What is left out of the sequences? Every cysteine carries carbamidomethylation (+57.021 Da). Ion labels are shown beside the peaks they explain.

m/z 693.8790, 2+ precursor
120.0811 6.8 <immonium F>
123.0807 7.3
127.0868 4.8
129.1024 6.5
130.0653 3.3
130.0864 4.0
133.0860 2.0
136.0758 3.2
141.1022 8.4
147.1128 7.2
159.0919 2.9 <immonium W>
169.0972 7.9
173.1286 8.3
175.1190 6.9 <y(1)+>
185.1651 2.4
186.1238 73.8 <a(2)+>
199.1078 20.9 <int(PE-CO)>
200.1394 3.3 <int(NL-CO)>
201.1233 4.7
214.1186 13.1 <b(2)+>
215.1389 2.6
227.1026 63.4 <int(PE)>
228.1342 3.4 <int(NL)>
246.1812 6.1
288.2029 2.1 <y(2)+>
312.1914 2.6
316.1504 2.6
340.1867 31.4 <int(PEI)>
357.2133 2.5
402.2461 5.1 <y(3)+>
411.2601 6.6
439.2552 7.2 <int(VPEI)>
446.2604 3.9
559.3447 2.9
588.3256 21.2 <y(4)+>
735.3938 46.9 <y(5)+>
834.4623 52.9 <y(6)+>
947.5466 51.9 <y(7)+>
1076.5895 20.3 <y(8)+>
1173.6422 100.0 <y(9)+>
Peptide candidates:
  NVPEIVFWNLR (very high)
Mods: none | Calculated monoisotopic mass: 1385.7456 Da | Precursor mass error: -1.5 ppm | Share of listed intensity explained: 84% | Bond coverage: 9 of 10 | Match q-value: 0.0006 | Stretches of unproven order: N1-V2

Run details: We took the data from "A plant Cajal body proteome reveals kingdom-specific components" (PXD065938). The sample originates from Nicotiana benthamiana. Experimental condition: material: leaf; extract: streptavidin-enriched biotinylated proteins; treatment: biotin labelling; method: Q Exactive HF, top7; pooled peak list. Proteolysis: trypsin. Where isotope peaks gave a fragment's charge, it was converted to its singly charged m/z.